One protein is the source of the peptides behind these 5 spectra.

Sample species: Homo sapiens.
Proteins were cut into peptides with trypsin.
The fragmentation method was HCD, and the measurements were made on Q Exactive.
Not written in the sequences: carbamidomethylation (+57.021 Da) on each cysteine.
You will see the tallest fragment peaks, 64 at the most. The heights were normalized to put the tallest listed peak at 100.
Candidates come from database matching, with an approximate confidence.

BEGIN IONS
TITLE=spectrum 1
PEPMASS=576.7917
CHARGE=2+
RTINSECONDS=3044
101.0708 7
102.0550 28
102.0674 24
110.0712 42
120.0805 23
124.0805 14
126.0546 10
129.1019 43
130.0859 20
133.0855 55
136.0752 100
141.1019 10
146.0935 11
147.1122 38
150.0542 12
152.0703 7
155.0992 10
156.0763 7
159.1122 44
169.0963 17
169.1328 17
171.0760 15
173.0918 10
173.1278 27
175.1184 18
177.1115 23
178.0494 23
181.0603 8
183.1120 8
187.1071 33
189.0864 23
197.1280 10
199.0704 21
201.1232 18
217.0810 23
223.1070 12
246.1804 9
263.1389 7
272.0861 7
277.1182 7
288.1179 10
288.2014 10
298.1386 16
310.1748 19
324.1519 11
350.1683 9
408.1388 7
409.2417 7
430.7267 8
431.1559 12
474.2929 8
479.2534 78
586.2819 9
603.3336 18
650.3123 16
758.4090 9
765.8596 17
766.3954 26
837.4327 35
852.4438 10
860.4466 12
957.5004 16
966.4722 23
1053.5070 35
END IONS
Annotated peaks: 102.0550 E immonium, 129.1019 y1-H2O, 130.0859 y1-NH3, 136.0752 Y immonium, 147.1122 y1, 159.1122 a2, 169.0963 b2-H2O, 187.1071 b2, 246.1804 y2, 288.1179 internal-SEA, 298.1386 b3-H2O, 408.1388 internal-YEN(+0.98), 474.2929 y4, 603.3336 y5, 766.3954 y6, 837.4327 y7, 966.4722 y8, 1053.5070 y9
Candidate: VSEAYEN(+0.98)LVK
Certainty: 95%

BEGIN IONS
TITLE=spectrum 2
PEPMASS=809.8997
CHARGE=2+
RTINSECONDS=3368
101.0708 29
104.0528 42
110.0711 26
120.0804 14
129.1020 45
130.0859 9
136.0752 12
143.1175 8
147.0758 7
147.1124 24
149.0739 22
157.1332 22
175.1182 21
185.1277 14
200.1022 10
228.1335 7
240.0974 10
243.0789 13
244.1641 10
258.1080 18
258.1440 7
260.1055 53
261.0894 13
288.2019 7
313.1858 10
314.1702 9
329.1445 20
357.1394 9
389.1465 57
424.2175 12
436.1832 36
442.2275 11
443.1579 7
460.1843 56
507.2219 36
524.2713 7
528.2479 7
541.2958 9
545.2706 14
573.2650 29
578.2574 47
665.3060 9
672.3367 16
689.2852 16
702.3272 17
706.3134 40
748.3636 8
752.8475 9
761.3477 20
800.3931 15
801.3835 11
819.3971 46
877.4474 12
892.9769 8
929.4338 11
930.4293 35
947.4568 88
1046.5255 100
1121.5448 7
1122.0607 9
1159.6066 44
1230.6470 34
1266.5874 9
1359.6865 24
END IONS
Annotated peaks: 101.0708 Q immonium, 104.0528 M immonium, 129.1020 y1-H2O, 130.0859 y1-NH3, 147.1124 y1, 157.1332 internal-AL-CO, 185.1277 internal-AL, 200.1022 internal-QA, 228.1335 internal-VQ, 243.0789 b2-NH3, 258.1080 internal-QQ(+0.98), 258.1440 y2-H2O, 260.1055 b2, 313.1858 internal-LQA, 314.1702 internal-Q(+0.98)AL, 329.1445 internal-QQ(+0.98)A, 389.1465 b3, 436.1832 y3, 442.2275 internal-QQ(+0.98)AL, 443.1579 b4-NH3, 460.1843 b4, 507.2219 y4, 545.2706 a5, 573.2650 b5, 578.2574 y5, 672.3367 b6, 689.2852 y6-NH3, 706.3134 y6, 800.3931 b7, 801.3835 p-NH3^2+, 819.3971 y7, 930.4293 y8-NH3, 947.4568 y8, 1046.5255 y9, 1159.6066 y10, 1230.6470 y11, 1359.6865 y12
Candidate: MQQ(+0.98)ALVQLQAACEK
Certainty: 98%

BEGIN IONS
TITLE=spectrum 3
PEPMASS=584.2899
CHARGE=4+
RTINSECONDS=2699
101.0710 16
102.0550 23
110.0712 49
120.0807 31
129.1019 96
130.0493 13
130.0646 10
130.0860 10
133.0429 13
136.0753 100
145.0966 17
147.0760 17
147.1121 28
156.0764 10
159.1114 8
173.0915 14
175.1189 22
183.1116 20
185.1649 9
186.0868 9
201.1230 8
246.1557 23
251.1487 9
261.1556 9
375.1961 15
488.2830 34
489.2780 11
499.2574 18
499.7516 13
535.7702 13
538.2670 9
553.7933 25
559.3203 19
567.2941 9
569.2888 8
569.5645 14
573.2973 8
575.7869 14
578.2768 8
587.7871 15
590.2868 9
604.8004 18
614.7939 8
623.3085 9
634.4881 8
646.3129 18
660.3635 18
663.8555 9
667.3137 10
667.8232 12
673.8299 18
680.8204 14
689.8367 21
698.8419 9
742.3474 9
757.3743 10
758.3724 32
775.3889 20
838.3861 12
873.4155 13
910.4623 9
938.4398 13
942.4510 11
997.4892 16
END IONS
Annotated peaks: 102.0550 E immonium, 110.0712 H immonium, 136.0753 Y immonium, 145.0966 internal-TA-CO, 173.0915 internal-TA, 175.1189 y1, 183.1116 internal-TV-H2O, 201.1230 internal-TV, 246.1557 y2, 375.1961 y3, 488.2830 y4, 499.2574 b9^2+, 559.3203 y5, 573.2973 b5, 604.8004 b11^2+, 646.3129 b12-H2O^2+, 660.3635 y6, 689.8367 b13-H2O^2+, 698.8419 b13^2+, 757.3743 y7-H2O, 758.3724 y7-NH3, 775.3889 y7, 910.4623 b8, 938.4398 y8, 997.4892 b9
Candidate: RDTTVISHSPNTSYDTALEAR
Certainty: 99%

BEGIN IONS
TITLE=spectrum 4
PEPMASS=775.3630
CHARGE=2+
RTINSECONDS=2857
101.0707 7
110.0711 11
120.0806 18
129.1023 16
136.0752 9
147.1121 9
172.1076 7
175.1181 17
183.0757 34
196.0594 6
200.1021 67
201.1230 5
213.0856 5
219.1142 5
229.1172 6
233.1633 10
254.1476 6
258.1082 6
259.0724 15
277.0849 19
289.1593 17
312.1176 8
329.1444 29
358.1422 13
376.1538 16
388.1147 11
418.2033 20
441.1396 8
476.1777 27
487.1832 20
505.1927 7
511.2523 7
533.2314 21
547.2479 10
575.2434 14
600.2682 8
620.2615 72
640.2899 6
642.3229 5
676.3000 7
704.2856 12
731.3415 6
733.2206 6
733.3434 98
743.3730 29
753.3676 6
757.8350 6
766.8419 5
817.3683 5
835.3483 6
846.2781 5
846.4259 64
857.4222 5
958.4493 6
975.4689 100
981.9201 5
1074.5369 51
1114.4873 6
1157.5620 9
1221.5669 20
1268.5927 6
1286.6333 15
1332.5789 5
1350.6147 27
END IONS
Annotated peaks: 101.0707 Q immonium, 172.1076 a2, 175.1181 y1, 183.0757 b2-NH3, 200.1021 b2, 201.1230 internal-LS, 229.1172 internal-VE, 258.1082 internal-QQ(+0.98), 277.0849 internal-Q(+0.98)M(+15.99), 289.1593 y2, 312.1176 b3-NH3, 329.1444 b3, 376.1538 internal-Q(+0.98)M(+15.99)V, 418.2033 y3, 476.1777 b4, 505.1927 internal-Q(+0.98)M(+15.99)VE, 511.2523 b5-CH4SO, 533.2314 y4, 547.2479 a5, 575.2434 b5, 620.2615 y5, 640.2899 b6-CH4SO, 704.2856 b6, 733.3434 y6, 766.8419 p-NH3^2+, 817.3683 b7, 846.4259 y7, 958.4493 y8-NH3, 975.4689 y8, 1074.5369 y9, 1221.5669 y10, 1350.6147 y11
Candidate: AQQ(+0.98)M(+15.99)VEILSDENR
Certainty: 99%

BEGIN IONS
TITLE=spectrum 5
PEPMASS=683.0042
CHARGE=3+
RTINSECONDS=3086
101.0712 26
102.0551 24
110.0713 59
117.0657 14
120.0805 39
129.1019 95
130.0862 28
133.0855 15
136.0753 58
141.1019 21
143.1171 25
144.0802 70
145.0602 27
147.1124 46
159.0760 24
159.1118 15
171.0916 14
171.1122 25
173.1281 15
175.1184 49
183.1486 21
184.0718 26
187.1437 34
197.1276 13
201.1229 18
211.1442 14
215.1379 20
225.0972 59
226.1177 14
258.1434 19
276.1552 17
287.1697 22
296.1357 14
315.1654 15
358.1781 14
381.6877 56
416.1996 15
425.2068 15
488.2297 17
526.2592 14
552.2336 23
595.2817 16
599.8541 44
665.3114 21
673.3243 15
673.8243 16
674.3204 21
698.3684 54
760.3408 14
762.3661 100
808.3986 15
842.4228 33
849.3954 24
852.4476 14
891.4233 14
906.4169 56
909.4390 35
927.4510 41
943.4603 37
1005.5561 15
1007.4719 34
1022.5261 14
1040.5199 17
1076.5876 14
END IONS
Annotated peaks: 102.0551 E immonium, 110.0713 H immonium, 117.0657 a2, 129.1019 y1-H2O, 130.0862 y1-NH3, 143.1171 internal-GL-CO, 145.0602 b2, 147.1124 y1, 159.0760 internal-TG, 171.1122 internal-GL, 173.1281 internal-LS-CO, 183.1486 internal-PI-CO, 184.0718 b3-H2O, 187.1437 internal-TL-CO, 197.1276 internal-TL-H2O, 201.1229 internal-LS, 211.1442 internal-PI, 215.1379 internal-TL, 225.0972 internal-SH, 258.1434 y2-H2O, 276.1552 y2, 287.1697 a4, 315.1654 b4, 358.1781 internal-PIM(+15.99), 381.6877 y6^2+, 416.1996 y7-H2O^2+, 425.2068 y7^2+, 552.2336 y4, 665.3114 y5, 698.3684 y6-CH4SO, 762.3661 y6, 808.3986 b9-H2O, 842.4228 y8-CH4SO, 849.3954 y7, 906.4169 y8, 909.4390 b10-H2O, 927.4510 b10, 943.4603 y18-NH3^2+, 1007.4719 y9, 1022.5261 b11-H2O, 1040.5199 b11
Candidate: GSGLLSHSSTLTGSPIM(+15.99)EEK
Certainty: 99%

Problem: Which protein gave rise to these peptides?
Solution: Angiomotin (AMOT, Q4VCS5).

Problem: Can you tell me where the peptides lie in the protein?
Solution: AQQMVEILSDENR (434-446), VSEAYENLVK (472-481), MQQALVQLQAACEK (606-619), RDTTVISHSPNTSYDTALEAR (706-726), GSGLLSHSSTLTGSPIMEEK (795-814).

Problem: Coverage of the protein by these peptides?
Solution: Covered: 78 of 1084 residues = 7%.